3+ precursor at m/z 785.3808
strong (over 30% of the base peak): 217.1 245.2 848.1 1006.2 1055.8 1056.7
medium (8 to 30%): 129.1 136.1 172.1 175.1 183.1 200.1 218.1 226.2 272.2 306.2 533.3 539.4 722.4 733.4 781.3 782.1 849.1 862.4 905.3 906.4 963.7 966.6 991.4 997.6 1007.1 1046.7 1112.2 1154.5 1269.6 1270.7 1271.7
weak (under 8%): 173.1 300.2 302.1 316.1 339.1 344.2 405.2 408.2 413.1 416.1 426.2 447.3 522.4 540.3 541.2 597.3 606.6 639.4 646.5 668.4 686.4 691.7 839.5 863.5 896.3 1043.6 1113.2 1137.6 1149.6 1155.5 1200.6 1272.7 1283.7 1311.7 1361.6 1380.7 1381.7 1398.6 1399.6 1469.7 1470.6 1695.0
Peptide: MIVCVNPKAEDYEESLQVMR
Confidence: firm, 99%
Modifications: none | Elemental formula: C100H164N26O33S3 | Share of listed intensity explained: 56% | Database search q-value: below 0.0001 | Protein match: Kinesin-like protein KIF23 (Kif23, E9Q5G3) | Taxon: Mus musculus
Peak identities: 136.1 Imm-Y, 175.1 y1, 217.1 a2, 245.2 b2, 306.2 y2, 316.1 a3, 344.2 b3, 405.2 y3, 447.3 b4, 533.3 y4, 646.5 y5, 733.4 y6, 848.1 y14++, 862.4 y7, 863.5 y7 M+1, 905.3 y15++, 966.6 b17-H2O++, 991.4 y8, 1006.2 y17++, 1046.7 y18-H2O++, 1055.8 y18++, 1112.2 y19++, 1137.6 y9-NH3, 1154.5 y9, 1155.5 y9 M+1, 1200.6 b11, 1269.6 y10, 1380.7 y11-H2O, 1398.6 y11, 1399.6 y11 M+1, 1469.7 y12, 1470.6 y12 M+1

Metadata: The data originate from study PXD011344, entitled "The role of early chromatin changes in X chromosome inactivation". Organism: Mus musculus. The sample: strain: TX1072 female embryonic stem cell line or derived clone; material: embryonic stem cell nuclear extract; extract: anti-FLAG immunoprecipitation, on-bead digest. The digest was prepared with trypsin. Instrument used: Orbitrap Fusion. Fragmentation used: HCD. Expect fragment mass errors of up to 0.5 m/z.